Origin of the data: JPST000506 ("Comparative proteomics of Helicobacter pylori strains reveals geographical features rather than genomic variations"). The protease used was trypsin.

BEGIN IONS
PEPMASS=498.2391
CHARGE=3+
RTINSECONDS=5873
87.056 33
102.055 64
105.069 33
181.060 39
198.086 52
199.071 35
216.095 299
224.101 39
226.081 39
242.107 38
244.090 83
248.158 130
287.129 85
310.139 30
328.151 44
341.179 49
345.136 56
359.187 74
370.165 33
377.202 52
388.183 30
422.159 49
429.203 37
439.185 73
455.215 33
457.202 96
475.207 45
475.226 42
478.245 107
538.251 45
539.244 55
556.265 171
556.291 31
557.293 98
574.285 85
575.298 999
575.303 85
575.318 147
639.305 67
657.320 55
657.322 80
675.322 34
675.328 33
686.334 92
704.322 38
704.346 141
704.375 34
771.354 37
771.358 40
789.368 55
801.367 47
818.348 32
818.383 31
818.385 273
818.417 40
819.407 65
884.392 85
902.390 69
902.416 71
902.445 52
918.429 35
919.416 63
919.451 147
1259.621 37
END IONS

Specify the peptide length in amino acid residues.
14 residues in total.

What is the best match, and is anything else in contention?
SQATSVTNEPTETK
Posterior probability: 0.99

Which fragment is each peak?
Imm-N = 87.056; Imm-E = 102.055; b2-H2O = 198.086; b2-NH3 = 199.071; b2 = 216.095; internal NE-H2O = 226.081; internal NE = 244.090; y2 = 248.158; internal EPT-H2O = 310.139; internal EPT = 328.151; y3-H2O = 359.187; b4-H2O = 370.165; y3 = 377.202; b4 = 388.183; b5-H2O = 457.202; b5 = 475.207; y4 = 478.245; b6-H2O = 556.265; y5-H2O = 557.293; b6 = 574.285; y5 = 575.303; y12^2+ = 639.305; b7-H2O = 657.320; b7 = 675.328; y6-H2O = 686.334; y6 = 704.346; b8-H2O = 771.358; b8 = 789.368; y7-NH3 = 801.367; y7 = 818.385; y8-NH3 = 902.416; b9 = 918.429; y8 = 919.451; y12-H2O = 1259.621

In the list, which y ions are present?
y2, y3, y4, y5, y6, y7, y8 and y12.

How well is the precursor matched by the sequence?
The m/z calculates to 498.2424, so the error is -6.6 ppm.